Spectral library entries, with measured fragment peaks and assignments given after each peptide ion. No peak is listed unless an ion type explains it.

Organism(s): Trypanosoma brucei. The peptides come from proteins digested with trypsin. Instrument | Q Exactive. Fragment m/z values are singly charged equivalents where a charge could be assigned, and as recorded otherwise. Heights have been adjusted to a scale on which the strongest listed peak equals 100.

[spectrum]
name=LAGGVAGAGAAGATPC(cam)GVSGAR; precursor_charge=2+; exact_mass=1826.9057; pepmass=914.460
m/z        rel_int    assignment
175.120    28         y1
214.119    7          internal-GGV
257.125    5          internal-AGAG
285.155    22         internal-AGGV
299.171    23         b4
303.178    5          y3
359.140    6          internal-TPC(cam)
370.245    20         a5
390.210    18         y4
398.241    11         b5
469.277    5          b6
526.293    5          b7
546.296    19         y6
597.336    5          b8
803.383    82         y8
904.428    42         y9
975.462    7          y10
1032.490   100        y11
1103.523   51         y12
1174.554   17         y13
1231.584   99         y14
1359.646   76         y16
1430.664   63         y17
Confidence: 99%

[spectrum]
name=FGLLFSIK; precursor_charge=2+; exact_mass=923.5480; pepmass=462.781
m/z        rel_int    assignment
120.081    100        immonium F
129.103    14         y1-H2O
130.087    11         y1-NH3
147.113    16         y1
177.103    10         a2
205.098    13         b2
260.197    6          y2
284.196    5          internal-GLL
318.182    4          b3
330.182    4          internal-LFS-H2O
347.230    11         y3
348.194    4          internal-LFS
476.287    2          y4-H2O
494.298    15         y4
607.381    20         y5
720.466    11         y6
777.488    29         y7
Confidence: 99%

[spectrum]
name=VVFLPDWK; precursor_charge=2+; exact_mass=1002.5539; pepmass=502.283
m/z        rel_int    assignment
120.081    97         immonium F
129.103    32         y1-H2O
130.086    16         y1-NH3
147.113    26         y1
159.092    20         immonium W
171.149    100        a2
199.145    38         b2
213.087    16         internal-PD
233.164    9          internal-FL-CO
261.159    5          internal-FL
316.166    7          y2-NH3
333.193    66         y2
346.212    6          b3
399.167    8          internal-PDW
545.272    91         y4
658.357    7          y5
805.428    39         y6
Confidence: 98%

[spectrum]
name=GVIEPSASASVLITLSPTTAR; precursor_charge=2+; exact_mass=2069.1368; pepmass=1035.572
m/z        rel_int    assignment
129.103    38         a2
157.097    12         b2
175.119    30         y1
212.103    16         internal-ASA-H2O
230.114    17         internal-ASA
243.135    36         internal-IE
270.182    51         b3
399.224    13         b4
545.305    40         y5
632.339    56         y6
745.426    28         y7
846.472    100        y8
959.552    74         y9
1072.642   89         y10
1171.708   26         y11
1258.740   38         y12
1416.798   41         y14
1671.927   47         y17
Confidence: 99%

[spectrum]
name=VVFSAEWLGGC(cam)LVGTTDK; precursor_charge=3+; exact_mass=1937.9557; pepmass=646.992
m/z        rel_int    assignment
102.056    8          immonium E
120.081    100        immonium F
129.103    11         y1-H2O
133.043    8          immonium C(cam)
143.118    7          internal-LG-CO
147.113    8          y1
159.077    6          internal-SA
159.092    22         immonium W
171.113    4          internal-LG
171.149    36         a2
199.144    17         b2
262.141    5          y2
275.082    7          internal-GGC(cam)
363.187    9          y3
388.166    5          internal-LGGC(cam)
435.188    5          internal-FSAE
464.236    6          y4
503.248    5          y5-H2O
521.257    48         y5
620.324    27         y6
633.322    7          b6
733.409    17         y7
819.398    11         b7
893.439    5          y8
950.465    10         y9
1007.486   64         y10
1120.557   7          y11
Confidence: 99%